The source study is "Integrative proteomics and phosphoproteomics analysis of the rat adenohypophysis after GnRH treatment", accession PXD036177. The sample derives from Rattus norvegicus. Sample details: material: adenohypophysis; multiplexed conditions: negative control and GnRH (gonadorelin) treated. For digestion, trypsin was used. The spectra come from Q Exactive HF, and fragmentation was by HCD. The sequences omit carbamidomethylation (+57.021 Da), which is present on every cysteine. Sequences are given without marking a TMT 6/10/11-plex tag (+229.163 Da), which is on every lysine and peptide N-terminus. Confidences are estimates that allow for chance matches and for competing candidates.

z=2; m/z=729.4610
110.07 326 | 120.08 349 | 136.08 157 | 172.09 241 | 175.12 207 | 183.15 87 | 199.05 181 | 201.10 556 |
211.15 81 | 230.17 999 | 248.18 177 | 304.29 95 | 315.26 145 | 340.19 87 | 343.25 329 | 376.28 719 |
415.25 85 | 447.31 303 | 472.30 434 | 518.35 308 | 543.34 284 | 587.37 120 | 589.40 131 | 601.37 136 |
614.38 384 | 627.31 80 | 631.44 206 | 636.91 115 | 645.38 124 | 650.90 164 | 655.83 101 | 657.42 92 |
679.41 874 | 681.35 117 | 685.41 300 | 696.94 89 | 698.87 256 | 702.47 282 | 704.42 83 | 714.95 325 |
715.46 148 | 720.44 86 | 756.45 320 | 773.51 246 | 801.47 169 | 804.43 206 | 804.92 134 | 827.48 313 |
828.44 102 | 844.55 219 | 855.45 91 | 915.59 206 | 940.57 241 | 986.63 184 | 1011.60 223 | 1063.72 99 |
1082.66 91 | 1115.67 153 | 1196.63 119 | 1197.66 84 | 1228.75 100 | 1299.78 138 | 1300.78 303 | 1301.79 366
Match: LEAAAAALAAK, probability 99%
Modified residues: only the fixed ones
Chemical formula: C60[13C]8H118N14[15N]2O18
Theoretical neutral mass: 1456.9019 Da
Bond coverage: 10 of 10
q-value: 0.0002
Precursor neutral mass: 1456.907 Da
Order not shown by the fragments: none
Ion assignments:
whole tag: 230.17
y1: 376.28
b2: 472.30
b4: 614.38
b1: 343.25
b6: 756.45
b7: 827.48
y3: 518.35
y2: 447.31
b5: 685.41
b3: 543.34
y5: 702.47
y6: 773.51
b8: 940.57
b9: 1011.60
y7: 844.55
y8: 915.59
y4: 631.44
y9: 986.63
y10: 1115.67
a1: 315.26
a5: 657.42
b10: 1082.66
p-H2O++: 720.44